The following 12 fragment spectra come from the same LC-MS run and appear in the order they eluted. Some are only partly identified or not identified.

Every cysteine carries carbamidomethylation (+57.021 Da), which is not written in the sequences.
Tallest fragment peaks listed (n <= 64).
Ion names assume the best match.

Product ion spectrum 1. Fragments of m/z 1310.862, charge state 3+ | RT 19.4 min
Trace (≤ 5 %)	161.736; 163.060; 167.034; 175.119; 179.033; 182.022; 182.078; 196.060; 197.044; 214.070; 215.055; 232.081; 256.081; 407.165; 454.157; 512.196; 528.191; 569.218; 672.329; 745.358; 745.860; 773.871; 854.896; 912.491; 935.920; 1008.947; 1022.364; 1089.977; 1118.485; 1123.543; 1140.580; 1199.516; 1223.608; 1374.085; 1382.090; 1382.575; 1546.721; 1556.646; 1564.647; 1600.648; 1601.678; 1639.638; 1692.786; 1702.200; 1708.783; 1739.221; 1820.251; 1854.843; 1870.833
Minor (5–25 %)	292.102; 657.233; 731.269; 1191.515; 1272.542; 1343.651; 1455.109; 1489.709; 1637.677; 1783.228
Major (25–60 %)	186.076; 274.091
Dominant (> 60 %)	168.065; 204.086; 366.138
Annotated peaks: ox HexNAc-2H2O at 168.065; y1 at 175.119; ox HexNAc-H2O at 186.076; ox HexNAc at 204.086; ox NeuAc-H2O at 274.091; ox NeuAc at 292.102; ox HexHexNAc at 366.138; ox HexHexNAcFuc at 512.196; ox Hex2HexNAc at 528.191; ox HexHexNAcNeuAc at 657.233; Y1^2+ at 672.329; Y1+Fuc^2+ at 745.358; Y1+Fuc^2+ isotope at 745.860; Y2^2+ at 773.871; Y3^2+ at 854.896; y8 at 912.491; Y4^2+ at 935.920; Y0 at 1140.580; Y1 at 1343.651; Y1+Fuc at 1489.709; Y2 at 1546.721; Y2+Fuc at 1692.786; Y3 at 1708.783; Y4 at 1870.833
ID: NN(HexNAc6Hex7Fuc1NeuAc1)HTASILDR
Conf.: 0.90
Alternative assignments: none close

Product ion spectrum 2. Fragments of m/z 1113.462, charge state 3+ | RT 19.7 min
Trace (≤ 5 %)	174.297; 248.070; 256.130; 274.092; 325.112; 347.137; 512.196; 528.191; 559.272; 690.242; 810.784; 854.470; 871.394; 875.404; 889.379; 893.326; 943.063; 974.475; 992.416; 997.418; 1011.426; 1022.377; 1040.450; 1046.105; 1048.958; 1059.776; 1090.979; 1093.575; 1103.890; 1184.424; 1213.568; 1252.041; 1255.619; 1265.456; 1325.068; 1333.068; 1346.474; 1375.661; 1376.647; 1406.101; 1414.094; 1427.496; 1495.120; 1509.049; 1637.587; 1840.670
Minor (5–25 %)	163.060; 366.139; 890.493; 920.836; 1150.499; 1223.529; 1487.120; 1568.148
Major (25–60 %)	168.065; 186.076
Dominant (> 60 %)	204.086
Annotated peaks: ox HexNAc-2H2O at 168.065; ox HexNAc-H2O at 186.076; ox HexNAc at 204.086; b2 at 248.070; b3 at 347.137; ox HexHexNAc at 366.139; ox HexHexNAcFuc at 512.196; ox Hex2HexNAc at 528.191; y5 at 559.272; y7 at 875.404; Y4^3+ at 943.063; y8 at 974.475; Y0^2+ at 1048.958; Y1^2+ at 1150.499; Y1+Fuc^2+ at 1223.529; Y2^2+ at 1252.041; Y2+Fuc^2+ at 1325.068; Y3^2+ at 1333.068; y12 at 1375.661; Y4^2+ at 1414.094; Y5^2+ at 1495.120
ID: SCVCTN(HexNAc3Hex3Fuc1)SSQVVCRPEEGK
Conf.: 0.90
Alternative assignments: none close

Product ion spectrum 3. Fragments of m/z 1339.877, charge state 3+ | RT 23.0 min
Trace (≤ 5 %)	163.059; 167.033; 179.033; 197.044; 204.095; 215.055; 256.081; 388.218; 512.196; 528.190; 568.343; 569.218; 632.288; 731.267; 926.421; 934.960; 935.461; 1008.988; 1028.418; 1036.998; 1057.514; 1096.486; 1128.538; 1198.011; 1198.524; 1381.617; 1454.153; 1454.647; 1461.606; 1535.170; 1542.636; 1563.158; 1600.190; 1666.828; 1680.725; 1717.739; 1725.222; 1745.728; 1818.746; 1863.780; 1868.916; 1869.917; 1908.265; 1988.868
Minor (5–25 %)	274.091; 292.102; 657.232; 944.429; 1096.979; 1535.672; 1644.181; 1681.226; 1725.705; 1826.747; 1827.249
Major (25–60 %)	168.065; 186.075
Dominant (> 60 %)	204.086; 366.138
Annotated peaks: ox HexNAc-2H2O at 168.065; ox HexNAc-H2O at 186.075; ox HexNAc at 204.086; ox HexHexNAc at 366.138; y4 at 388.218; ox Hex2HexNAc at 528.190; y6 at 632.288; y9-18 at 926.421; y9 at 944.429; b9-17 at 1028.418; y10 at 1057.514; Y1^2+ at 1096.486; Y1^2+ isotope at 1096.979; Y2^2+ at 1198.011; Y0 at 1988.868
ID: WNNTGCQALPSQDEGPSK with an N-glycan of about 2029 Da, composition not settled
Conf.: 0.90
Alternative assignments: none close

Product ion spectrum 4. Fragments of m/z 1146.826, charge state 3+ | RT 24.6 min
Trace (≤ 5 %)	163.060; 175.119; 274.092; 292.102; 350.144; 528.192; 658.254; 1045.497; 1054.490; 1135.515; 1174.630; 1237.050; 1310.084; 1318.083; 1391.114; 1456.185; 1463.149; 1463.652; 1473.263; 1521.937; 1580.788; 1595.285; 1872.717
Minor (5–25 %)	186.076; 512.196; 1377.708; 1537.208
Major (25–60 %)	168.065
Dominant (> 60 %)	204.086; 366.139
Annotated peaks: -
ID: not identified

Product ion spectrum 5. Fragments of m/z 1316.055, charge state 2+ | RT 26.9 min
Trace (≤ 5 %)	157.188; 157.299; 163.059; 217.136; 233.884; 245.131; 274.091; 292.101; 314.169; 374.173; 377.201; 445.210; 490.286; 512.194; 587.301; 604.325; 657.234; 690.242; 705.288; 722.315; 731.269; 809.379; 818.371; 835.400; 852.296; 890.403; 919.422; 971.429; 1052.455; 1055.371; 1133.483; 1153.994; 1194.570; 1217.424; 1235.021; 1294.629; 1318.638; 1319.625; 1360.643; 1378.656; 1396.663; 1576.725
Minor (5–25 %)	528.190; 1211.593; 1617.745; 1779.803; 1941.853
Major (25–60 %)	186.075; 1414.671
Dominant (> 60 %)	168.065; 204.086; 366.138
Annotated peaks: ox HexNAc-2H2O at 168.065; ox HexNAc-H2O at 186.075; ox HexNAc at 204.086; a2 at 217.136; b2 at 245.131; LEA internal at 314.169; ox HexHexNAc at 366.138; b3 at 374.173; y3 at 377.201; b4 at 445.210; y4 at 490.286; ox Hex2HexNAc at 528.190; y5-17 at 587.301; y5 at 604.325; b6-17 at 705.288; b6 at 722.315; Y2^2+ at 809.379; b7-17 at 818.371; b7 at 835.400; Y3^2+ at 890.403; b8-17 at 919.422; Y4^2+ at 971.429; Y5^2+ at 1052.455; Y0 at 1211.593; Y1 at 1414.671; Y2 at 1617.745; Y3 at 1779.803; Y4 at 1941.853
ID: MLEAYNLTEK with an N-glycan of about 1420 Da, composition not settled
Conf.: 0.90
Alternative assignments: none close

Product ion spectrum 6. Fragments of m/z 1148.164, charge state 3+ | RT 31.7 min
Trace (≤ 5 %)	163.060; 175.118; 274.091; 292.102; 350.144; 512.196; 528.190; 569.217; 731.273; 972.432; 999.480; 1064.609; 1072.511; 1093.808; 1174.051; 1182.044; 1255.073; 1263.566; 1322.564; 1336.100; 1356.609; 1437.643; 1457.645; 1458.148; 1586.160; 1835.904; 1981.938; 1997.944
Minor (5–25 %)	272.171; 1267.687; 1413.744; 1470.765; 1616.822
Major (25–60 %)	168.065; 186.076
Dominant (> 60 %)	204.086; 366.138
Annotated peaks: -
ID: not identified

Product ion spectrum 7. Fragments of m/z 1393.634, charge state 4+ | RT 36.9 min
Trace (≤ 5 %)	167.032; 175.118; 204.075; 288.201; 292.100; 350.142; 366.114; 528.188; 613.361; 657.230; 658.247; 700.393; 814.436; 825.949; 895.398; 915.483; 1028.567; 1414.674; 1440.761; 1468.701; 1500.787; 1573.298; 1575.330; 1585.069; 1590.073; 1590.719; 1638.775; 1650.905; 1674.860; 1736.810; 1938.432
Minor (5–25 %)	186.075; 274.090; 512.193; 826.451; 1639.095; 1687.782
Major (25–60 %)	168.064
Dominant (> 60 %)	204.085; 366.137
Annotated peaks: -
ID: not identified

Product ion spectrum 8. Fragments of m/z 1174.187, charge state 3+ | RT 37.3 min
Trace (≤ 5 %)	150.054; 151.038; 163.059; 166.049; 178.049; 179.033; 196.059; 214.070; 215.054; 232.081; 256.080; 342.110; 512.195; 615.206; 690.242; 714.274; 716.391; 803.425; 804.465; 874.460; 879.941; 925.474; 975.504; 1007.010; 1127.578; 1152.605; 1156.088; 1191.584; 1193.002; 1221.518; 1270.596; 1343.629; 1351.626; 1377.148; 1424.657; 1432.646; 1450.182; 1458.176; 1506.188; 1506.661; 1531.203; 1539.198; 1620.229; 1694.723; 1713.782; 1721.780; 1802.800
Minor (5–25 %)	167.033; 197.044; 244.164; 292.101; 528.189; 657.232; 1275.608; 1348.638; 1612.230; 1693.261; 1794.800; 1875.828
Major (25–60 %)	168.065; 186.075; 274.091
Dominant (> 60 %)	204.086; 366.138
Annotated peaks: -
ID: unknown

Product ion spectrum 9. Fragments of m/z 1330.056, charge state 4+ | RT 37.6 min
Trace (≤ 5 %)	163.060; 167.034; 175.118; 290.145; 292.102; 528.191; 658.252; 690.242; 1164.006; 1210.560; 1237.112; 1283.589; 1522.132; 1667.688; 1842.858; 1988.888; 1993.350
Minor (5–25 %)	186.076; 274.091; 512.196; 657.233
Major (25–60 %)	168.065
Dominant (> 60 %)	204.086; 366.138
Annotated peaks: -
ID: none found

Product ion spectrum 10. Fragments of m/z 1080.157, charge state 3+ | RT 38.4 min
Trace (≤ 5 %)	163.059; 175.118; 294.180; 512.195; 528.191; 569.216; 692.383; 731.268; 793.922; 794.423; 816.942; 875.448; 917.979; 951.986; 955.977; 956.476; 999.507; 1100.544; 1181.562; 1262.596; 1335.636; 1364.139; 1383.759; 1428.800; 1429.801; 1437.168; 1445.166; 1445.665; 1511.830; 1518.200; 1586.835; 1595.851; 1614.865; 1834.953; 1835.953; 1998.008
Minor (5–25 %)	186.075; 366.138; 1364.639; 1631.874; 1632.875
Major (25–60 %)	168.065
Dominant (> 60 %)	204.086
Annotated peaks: -
ID: no confident match

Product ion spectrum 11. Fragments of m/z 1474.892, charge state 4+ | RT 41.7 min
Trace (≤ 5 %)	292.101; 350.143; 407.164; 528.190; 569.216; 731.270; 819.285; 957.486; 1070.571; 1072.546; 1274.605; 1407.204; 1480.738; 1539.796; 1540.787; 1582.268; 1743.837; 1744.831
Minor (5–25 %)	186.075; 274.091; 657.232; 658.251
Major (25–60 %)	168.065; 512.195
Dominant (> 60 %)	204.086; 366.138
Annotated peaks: -
ID: unassigned

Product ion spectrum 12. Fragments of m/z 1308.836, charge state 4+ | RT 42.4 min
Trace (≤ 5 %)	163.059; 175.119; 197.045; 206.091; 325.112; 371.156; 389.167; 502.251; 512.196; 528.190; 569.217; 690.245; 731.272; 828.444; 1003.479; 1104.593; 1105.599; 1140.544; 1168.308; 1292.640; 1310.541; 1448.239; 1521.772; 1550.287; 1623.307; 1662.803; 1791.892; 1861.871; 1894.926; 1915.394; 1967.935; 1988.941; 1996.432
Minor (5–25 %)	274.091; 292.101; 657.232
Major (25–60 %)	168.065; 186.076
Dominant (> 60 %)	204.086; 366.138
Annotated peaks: -
ID: unassigned

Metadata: The proteins were cleaved with trypsin. Precursors were fragmented using HCD.